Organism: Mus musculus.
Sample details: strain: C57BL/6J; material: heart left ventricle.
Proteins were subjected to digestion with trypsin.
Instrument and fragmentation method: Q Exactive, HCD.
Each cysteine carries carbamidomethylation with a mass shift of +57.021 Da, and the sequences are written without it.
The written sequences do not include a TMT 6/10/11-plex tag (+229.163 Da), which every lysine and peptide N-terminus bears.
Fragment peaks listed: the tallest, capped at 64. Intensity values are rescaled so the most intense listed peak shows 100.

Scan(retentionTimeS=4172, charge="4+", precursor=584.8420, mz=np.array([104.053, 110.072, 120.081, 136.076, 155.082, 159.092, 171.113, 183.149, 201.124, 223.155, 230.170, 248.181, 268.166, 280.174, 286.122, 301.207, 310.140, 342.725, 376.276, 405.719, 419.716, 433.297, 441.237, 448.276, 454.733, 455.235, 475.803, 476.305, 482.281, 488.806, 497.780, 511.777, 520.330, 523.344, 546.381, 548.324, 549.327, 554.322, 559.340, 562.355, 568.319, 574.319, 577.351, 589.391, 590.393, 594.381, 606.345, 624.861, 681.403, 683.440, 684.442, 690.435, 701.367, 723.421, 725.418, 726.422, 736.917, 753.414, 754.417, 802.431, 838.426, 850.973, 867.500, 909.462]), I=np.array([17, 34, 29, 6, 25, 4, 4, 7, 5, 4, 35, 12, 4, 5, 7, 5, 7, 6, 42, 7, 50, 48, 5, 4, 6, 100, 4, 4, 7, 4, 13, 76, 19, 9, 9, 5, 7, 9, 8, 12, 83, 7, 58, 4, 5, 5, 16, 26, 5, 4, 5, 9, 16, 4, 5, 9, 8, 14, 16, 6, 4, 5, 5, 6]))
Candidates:
- VGEGEHAILLLPGMLGSGK (prob. 99%)
Mods: only the fixed ones; Formula: C99[13C]8H180N24[15N]2O29S; Bond coverage: 12 of 18; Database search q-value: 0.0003; Protein match: Serine hydrolase BPHL (Bphl, Q8R164); Organism: Mus musculus; Residues whose order the peaks leave open: V1-E5, P12-M14
Fragment matches: 104.05 immonium M; 110.07 immonium H; 155.08 int. PG; 171.11 int. LG; 230.17 tag ion; 268.17 int. LPG; 280.17 y(4)-H2O 2+; 286.12 int. PGM; 376.28 y(1); 419.72 b(6) 2+; 433.30 y(2); 455.24 b(7) 2+; 511.78 b(8) 2+; 520.33 y(3); 559.34 y(4)-H2O; 568.32 b(9) 2+; 577.35 y(4); 624.86 b(10) 2+; 681.40 b(11) 2+; 690.44 y(5); 701.37 b(5); 838.43 b(6); 909.46 b(7)